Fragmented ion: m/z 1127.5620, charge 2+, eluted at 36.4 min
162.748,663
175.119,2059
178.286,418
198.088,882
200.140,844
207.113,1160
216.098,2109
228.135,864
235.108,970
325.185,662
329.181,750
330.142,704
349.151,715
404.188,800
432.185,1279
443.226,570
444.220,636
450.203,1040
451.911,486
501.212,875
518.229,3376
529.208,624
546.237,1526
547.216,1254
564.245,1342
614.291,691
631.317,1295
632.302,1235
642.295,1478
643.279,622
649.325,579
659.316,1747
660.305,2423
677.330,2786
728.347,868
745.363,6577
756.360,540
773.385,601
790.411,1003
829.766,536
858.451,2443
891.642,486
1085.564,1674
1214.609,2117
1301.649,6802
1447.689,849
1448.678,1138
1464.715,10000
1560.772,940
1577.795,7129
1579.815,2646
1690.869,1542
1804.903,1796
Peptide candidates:
1. SFNTNIIYSENLININNDR 99%
PTMs: none
Calculated monoisotopic mass: 2253.1026 Da
Explained intensity: 86%
Bond coverage: 15 of 18
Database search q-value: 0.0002
Neutral mass: 2253.109 Da
Annotation:
162.748,663 <?>
175.119,2059 <y1>
178.286,418 <?>
198.088,882 <internal NT-H2O>
200.140,844 <internal NI-CO>
207.113,1160 <a2>
216.098,2109 <internal NT>
228.135,864 <internal NI>
235.108,970 <b2>
325.185,662 <?>
329.181,750 <internal TNI>
330.142,704 <internal NTN>
349.151,715 <b3>
404.188,800 <y3>
432.185,1279 <b4-H2O>
443.226,570 <internal NTNI>
444.220,636 <?>
450.203,1040 <b4>
451.911,486 <?>
501.212,875 <y4-NH3>
518.229,3376 <y4>
529.208,624 <?>
546.237,1526 <b5-H2O>
547.216,1254 <b5-NH3>
564.245,1342 <b5>
614.291,691 <y5-NH3>
631.317,1295 <y5>
632.302,1235 <?>
642.295,1478 <?>
643.279,622 <?>
649.325,579 <?>
659.316,1747 <b6-H2O>
660.305,2423 <b6-NH3>
677.330,2786 <b6>
728.347,868 <y6-NH3>
745.363,6577 <y6>
756.360,540 <?>
773.385,601 <b7-NH3>
790.411,1003 <b7>
829.766,536 <?>
858.451,2443 <y7>
891.642,486 <?>
1085.564,1674 <y9>
1214.609,2117 <y10>
1301.649,6802 <y11>
1447.689,849 <y12-NH3>
1448.678,1138 <?>
1464.715,10000 <y12>
1560.772,940 <y13-NH3>
1577.795,7129 <y13>
1579.815,2646 <?>
1690.869,1542 <y14>
1804.903,1796 <y15>

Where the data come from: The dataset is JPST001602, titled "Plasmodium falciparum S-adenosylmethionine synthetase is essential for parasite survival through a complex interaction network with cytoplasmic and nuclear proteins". Sample details: organism: Plasmodium falciparum; strain: NF54; extract: streptavidin pull-down of biotinylated proteins; method: nanoLC-MS/MS Orbitrap Exploris 480 DDA positive mode. The digesting enzyme was trypsin. Fragmentation was carried out by HCD.